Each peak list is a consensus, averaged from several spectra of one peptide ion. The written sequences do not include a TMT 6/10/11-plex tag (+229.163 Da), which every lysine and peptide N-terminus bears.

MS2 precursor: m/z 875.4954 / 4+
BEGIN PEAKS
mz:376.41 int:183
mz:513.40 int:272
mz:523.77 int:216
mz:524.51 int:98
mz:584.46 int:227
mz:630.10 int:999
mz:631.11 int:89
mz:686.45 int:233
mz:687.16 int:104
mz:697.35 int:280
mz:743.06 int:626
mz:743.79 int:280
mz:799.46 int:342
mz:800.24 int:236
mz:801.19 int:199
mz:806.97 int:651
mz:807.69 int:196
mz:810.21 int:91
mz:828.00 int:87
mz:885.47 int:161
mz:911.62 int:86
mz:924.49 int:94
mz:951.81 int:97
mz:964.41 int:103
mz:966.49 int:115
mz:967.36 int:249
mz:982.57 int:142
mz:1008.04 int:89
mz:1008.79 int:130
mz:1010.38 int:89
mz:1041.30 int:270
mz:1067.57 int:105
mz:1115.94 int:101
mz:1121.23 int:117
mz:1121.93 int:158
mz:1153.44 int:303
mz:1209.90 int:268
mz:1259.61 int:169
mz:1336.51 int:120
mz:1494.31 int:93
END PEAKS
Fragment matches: 376.41 -> y1 +K, 513.40 -> y2 +H, 584.46 -> y3 +A, 697.35 -> y4 +L, 911.62 -> y6 +TL, 982.57 -> y7 +A, 951.81 -> y16 2+, 1008.04 -> y17 2+ +I, 1121.23 -> y19 2+ +LI, 630.10 -> b7 2+, 686.45 -> b8 2+ +L, 743.06 -> b9 2+ +I, 799.46 -> b10 2+ +I, 828.00 -> b11 2+ +G, 885.47 -> b12 2+ +N, 966.49 -> b13 2+ +Y, 1010.38 -> b14 2+ +S, 1067.57 -> b15 2+ +D, 1153.44 -> b17 2+ +GN, 1209.90 -> b18 2+ +L, 1259.61 -> b19 2+ +V, 1494.31 -> b24 2+, 1336.51 -> b21-H2O 2+, 523.77 -> b5 2+ or y13 3+
Proposed peptide: EMQAKPDLIIGNYSDGNLVATLLAHK, almost certain
Calculated monoisotopic mass: 3497.9525 Da
Source protein: Sucrose synthase 1 (SH-1, P04712)
Species: Zea mays

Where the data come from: The sample analysed here came from Zea mays. Acquired with CID fragmentation. The fragment scans are low resolution (about ±0.5 m/z).